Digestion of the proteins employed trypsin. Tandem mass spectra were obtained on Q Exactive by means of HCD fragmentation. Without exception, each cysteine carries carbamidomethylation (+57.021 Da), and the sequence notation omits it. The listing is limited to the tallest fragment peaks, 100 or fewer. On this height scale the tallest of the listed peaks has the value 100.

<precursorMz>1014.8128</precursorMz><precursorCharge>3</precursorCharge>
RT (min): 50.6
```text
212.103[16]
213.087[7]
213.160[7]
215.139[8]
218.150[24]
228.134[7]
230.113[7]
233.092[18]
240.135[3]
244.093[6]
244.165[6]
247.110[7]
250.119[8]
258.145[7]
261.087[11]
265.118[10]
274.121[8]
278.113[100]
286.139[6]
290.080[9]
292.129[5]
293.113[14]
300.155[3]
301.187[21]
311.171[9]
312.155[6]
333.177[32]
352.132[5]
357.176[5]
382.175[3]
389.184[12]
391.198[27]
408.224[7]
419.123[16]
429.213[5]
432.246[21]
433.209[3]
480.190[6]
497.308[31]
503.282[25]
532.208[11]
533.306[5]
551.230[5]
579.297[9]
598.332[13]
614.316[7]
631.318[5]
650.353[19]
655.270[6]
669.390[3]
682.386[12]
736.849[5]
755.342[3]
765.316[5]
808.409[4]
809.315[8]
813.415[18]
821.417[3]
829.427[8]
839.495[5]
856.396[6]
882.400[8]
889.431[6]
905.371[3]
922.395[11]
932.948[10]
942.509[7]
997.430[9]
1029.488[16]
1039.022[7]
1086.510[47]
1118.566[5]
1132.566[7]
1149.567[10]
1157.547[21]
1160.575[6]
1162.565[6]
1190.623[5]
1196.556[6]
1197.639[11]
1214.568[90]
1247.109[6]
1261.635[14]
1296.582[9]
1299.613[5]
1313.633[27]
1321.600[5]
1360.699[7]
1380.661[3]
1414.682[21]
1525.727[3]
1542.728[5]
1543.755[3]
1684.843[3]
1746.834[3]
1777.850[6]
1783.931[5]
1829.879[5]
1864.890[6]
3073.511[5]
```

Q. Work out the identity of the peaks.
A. [(212.103, "int. QT-H2O"), (218.150, "y2"), (228.134, "int. NL"), (230.113, "int. QT"), (240.135, "int. TVG-H2O"), (247.110, "int. VM[Oxidation]"), (250.119, "a2"), (258.145, "int. TVG"), (261.087, "b2-NH3"), (265.118, "int. EY-CO"), (274.121, "int. LC"), (278.113, "b2"), (286.139, "int. AVD"), (290.080, "int. CE"), (293.113, "int. EY"), (333.177, "y3"), (352.132, "int. M[Oxidation]GF"), (357.176, "int. AVDA"), (382.175, "int. YFA"), (391.198, "b3"), (419.123, "int. CEE"), (432.246, "y4"), (433.209, "int. FAVD"), (480.190, "int. M[Oxidation]GFQ"), (503.282, "y5"), (532.208, "int. LCEE"), (551.230, "b4"), (650.353, "y6"), (809.315, "b6"), (813.415, "y7"), (856.396, "b14-H2O^2+"), (905.371, "b7-NH3"), (922.395, "b7"), (1029.488, "y9"), (1086.510, "y10"), (1149.567, "b9"), (1157.547, "y11"), (1196.556, "y12-H2O"), (1214.568, "y12"), (1313.633, "y13"), (1414.682, "y14"), (1525.727, "y15-NH3"), (1746.834, "y17"), (1829.879, "y18-CH4SO")]

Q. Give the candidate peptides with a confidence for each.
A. YNLCEELKVM[Oxidation]GFQTVGAGSEYFAVDAK (0.99)

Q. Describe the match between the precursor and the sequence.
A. The error is +0.5 ppm, given a calculated m/z of 1014.8123.